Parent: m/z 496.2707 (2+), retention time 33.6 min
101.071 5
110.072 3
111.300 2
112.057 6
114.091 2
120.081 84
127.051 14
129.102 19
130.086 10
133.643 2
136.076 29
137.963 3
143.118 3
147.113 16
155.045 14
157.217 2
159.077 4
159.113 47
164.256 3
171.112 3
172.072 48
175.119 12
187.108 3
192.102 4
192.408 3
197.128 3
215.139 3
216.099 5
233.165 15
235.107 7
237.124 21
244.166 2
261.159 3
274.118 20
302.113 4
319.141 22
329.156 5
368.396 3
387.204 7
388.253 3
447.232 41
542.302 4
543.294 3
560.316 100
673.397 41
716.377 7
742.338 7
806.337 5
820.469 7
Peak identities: 175.12 [y1]; 447.23 [y4]; 560.32 [y5]; 673.40 [y6]; 820.47 [y7]; 172.07 [b2]; 319.14 [b3]; 329.16 [y3-NH3]; 542.30 [y5-H2O]; 543.29 [y5-NH3]; 155.05 [b2-NH3]; 302.11 [b3-NH3]; 197.13 [internal IT-H2O]; 215.14 [internal IT]; 216.10 [internal TN]; 233.17 [internal FI-CO]; 261.16 [internal FI]; 120.08 [Imm-F]
Rank 1: GNFIITNGR
Conf.: 99%
Mods: none
Elemental formula: C43H70N14O13
Theoretical neutral mass: 990.5247 Da
Mass error: +2.2 ppm
Bond coverage: 5 of 8
Precursor neutral mass: 990.527 Da
Stretches of unproven order: G1-N2, T6-G8

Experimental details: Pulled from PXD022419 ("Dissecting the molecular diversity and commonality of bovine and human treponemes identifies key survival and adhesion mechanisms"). Sample conditions: organism: Treponema pedis; material: cell pellet. Digestion: trypsin. Note that the instrument was Q Exactive.